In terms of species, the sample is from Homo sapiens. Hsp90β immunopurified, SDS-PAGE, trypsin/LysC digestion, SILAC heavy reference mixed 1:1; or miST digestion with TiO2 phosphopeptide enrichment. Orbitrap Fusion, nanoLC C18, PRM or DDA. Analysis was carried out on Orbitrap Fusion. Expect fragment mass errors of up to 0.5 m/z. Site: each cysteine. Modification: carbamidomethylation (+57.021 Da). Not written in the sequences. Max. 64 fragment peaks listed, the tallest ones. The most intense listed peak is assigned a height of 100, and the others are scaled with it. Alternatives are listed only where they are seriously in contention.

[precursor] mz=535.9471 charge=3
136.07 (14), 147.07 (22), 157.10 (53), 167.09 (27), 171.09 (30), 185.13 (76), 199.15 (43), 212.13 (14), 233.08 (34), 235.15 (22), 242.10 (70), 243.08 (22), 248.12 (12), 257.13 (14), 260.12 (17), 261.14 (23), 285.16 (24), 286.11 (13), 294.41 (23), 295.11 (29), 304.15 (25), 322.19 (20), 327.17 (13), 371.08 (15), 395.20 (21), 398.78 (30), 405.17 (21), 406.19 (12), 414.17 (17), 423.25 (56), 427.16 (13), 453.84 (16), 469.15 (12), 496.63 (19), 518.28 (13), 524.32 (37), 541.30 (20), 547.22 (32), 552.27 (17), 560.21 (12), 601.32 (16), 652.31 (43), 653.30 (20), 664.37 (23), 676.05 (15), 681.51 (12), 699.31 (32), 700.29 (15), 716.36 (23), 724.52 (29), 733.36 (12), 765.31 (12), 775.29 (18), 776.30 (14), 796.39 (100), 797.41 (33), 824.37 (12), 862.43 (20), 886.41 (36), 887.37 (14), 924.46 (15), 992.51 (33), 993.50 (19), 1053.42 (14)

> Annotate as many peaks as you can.
185.13 = y1 +R[+10.0083]; 322.19 = y2 +H; 423.25 = y3 +T; 699.31 = y5 +YL; 796.39 = y6 +P; 398.78 = y6^2; 924.46 = y7 +Q; 1053.42 = y8 +E; 676.05 = y11^2 +PSL; 724.52 = y12^2 +P; 167.09 = y1-H2O; 304.15 = y2-H2O; 405.17 = y3-H2O; 518.28 = y4-H2O or y8-H2O^2; 136.07 = imm(Y); 700.29 = y5 iso1; 797.41 = y6 iso1

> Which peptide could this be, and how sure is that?
  ASPPSLEQPYLTHR[+10.0083] 0.99

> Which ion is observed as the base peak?
The peak at m/z 796.39 comes from y6, that is, the last 6 residues (PYLTHR), charge 1+.

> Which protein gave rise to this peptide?
WD repeat-containing protein 46 (WDR46, O15213), residues 432 to 445.

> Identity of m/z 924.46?
The annotation at m/z 924.46 is y7, which stands for the last 7 residues (QPYLTHR), charge 1+.